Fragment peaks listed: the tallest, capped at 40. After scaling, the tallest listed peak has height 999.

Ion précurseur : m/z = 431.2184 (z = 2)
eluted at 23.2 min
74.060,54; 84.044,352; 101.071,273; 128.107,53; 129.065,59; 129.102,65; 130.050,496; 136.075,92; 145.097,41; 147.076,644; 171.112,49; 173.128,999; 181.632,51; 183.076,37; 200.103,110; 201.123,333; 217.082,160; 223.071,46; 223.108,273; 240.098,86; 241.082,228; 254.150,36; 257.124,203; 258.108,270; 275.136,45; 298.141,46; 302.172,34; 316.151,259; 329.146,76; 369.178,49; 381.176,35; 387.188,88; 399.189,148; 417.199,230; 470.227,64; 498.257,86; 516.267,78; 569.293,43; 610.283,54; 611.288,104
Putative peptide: TVTDVAQQ
Estimated confidence: 99%
Error: -2.0 ppm; Matched intensity: 80%; Cleavages seen: 6 of 7; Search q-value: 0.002; Measured neutral mass: 860.422 Da; Specificity: one end was not made by the enzyme
Annotated peaks:
- 173.128: a(2)
- 147.076: y(1)
- 130.050: y(1)-NH3
- 84.044: immonium Q-NH3
- 201.123: b(2)
- 101.071: immonium Q
- 258.108: y(2)-NH3
- 316.151: int(VTD)
- 417.199: b(4)
- 257.124: y(2)-H2O
- 217.082: int(TD)
- 399.189: b(4)-H2O
- 200.103: int(AQ)
- 387.188: int(TDVA)
- 498.257: b(5)-H2O
- 516.267: b(5)
- 329.146: y(3)-NH3
- 129.065: y(1)-H2O
- 74.060: a(1)
- 171.112: int(VA)
- 298.141: int(VTD-H2O)
- 275.136: y(2)
- 569.293: b(6)-H2O
- 302.172: b(3)

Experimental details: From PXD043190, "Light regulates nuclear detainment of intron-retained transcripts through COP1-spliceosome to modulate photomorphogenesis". The sample was taken from Arabidopsis thaliana. Sample conditions: genotype: DCS1 overexpression (YFP tag); treatment: immunoprecipitation bait DCS1 (YFP tag). Digestion: trypsin. Acquired on Orbitrap Fusion with HCD.